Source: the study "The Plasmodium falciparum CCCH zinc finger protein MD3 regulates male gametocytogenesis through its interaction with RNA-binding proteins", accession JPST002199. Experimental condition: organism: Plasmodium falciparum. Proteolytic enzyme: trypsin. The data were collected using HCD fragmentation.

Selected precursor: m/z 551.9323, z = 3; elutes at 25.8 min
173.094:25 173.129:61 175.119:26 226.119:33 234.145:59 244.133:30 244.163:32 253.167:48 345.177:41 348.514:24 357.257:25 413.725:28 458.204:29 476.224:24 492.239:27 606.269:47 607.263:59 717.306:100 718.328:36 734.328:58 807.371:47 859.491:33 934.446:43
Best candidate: MKTDMLSIQNEESK
Conf.: 50%
Not ruled out: MKTDMLSLQNEESK 50%
Neutral mass: 1652.775 Da
Ion assignments (first sequence):
mz,ion
717.31,y6-NH3
234.15,y2
607.26,b5
734.33,y6
606.27,y5
807.37,b7
934.45,y8
345.18,y3-H2O
458.20,b4-H2O
492.24,y4
173.09,y3-H2O^2
476.22,b4